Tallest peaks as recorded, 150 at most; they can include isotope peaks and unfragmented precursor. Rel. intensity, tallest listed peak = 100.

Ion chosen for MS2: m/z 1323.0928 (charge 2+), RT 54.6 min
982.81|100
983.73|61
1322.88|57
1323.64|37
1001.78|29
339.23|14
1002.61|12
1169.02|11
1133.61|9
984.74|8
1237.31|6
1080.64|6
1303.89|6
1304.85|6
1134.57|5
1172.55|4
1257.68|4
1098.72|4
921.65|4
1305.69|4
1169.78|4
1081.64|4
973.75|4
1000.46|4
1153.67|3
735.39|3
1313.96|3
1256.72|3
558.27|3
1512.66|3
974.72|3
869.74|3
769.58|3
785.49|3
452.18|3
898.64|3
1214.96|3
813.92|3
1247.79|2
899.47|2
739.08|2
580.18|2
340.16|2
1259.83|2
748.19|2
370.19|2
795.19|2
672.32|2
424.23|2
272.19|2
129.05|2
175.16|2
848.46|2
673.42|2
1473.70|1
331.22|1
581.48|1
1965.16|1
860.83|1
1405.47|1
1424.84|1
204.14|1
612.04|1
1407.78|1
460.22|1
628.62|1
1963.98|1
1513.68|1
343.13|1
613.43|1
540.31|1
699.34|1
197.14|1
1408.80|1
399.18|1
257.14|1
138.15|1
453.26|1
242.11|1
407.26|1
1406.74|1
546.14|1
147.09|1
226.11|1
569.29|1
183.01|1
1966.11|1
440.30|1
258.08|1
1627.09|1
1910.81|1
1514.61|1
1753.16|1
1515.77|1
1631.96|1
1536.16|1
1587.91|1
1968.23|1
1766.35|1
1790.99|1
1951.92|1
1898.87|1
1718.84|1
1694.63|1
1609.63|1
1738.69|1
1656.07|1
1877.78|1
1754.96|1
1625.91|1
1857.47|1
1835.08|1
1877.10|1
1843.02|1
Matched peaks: y6 = 735.39; y8 = 921.65; y10 = 1133.61; y23^2 = 1237.31; b10 = 1000.46; b12 = 1172.55; b15 = 1512.66; b18^2 = 898.64; b7-H2O = 580.18; y10 M+1 = 1134.57; b15 M+1 = 1513.68
Leading candidate: GDAEGPARMDATPQDPDADFQELAK
Match probability: 90%
Mods: none; Monoisotopic mass: 2644.1711 Da; Share of listed intensity explained: 9%; Bond coverage: 7 of 24; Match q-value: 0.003; Organism: Mus musculus; Measured neutral mass: 2644.171 Da

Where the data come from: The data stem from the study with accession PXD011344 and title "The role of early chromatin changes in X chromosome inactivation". The sample was obtained from Mus musculus. Conditions of this sample: strain: TX1072 female embryonic stem cell line or derived clone; material: embryonic stem cell nuclear extract; extract: anti-FLAG immunoprecipitation, on-bead digest. Digestion enzyme: trypsin. Spectra were recorded on Orbitrap Fusion using HCD fragmentation. Fragment masses are of low resolution, good to about 0.5 m/z.